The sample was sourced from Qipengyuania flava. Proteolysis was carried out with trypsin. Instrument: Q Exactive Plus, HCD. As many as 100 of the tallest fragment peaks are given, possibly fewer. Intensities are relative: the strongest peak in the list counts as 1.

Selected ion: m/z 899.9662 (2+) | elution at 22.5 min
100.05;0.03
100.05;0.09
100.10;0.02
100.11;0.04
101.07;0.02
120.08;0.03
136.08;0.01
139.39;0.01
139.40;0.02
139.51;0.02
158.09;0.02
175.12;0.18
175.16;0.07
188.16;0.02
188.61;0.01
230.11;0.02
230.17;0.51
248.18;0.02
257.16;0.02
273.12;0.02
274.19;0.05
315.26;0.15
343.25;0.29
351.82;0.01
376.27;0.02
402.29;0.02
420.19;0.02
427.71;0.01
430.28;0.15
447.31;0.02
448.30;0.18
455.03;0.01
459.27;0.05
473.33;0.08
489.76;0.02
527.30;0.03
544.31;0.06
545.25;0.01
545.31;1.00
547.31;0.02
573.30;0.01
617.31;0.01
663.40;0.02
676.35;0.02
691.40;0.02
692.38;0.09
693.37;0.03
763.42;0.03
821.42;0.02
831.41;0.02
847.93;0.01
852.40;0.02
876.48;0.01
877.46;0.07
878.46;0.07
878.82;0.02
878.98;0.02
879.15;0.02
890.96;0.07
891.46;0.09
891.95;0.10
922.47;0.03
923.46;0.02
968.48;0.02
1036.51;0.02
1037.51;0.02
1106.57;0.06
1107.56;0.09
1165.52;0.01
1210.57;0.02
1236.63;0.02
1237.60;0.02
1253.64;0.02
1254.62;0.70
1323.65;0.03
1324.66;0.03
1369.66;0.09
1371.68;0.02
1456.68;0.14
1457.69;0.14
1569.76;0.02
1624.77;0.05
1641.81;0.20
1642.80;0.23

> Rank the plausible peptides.
[TMT6plex]-LSN[Deamidated]FANTQFSGQVR [0.99]

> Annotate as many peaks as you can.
[(175.12, "y1"), (274.19, "y2"), (459.27, "y4"), (693.37, "y6"), (821.42, "y7"), (922.47, "y8"), (1036.51, "y9"), (1107.56, "y10"), (1254.62, "y11"), (1369.66, "y12"), (1456.68, "y13"), (343.25, "b1"), (430.28, "b2"), (545.31, "b3"), (692.38, "b4"), (763.42, "b5"), (877.46, "b6"), (1106.57, "b8"), (1253.64, "b9"), (158.09, "y1-NH3"), (257.16, "y2-NH3"), (676.35, "y6-NH3"), (1237.60, "y11-NH3"), (527.30, "b3-H2O"), (1236.63, "b9-NH3"), (1323.65, "b10-NH3"), (315.26, "a1"), (402.29, "a2"), (890.96, "precursor-H2O++"), (891.46, "precursor-NH3++"), (273.12, "SGQ internal"), (420.19, "QFSG internal"), (101.07, "immonium Q"), (120.08, "immonium F"), (230.17, "cleaved tag"), (878.46, "b6 13C"), (1457.69, "y13 13C")]

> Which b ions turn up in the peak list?
b1, b2, b3, b4, b5, b6, b8 and b9.

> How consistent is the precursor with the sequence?
That is an error of -1.9 ppm, since the calculated m/z is 899.9679.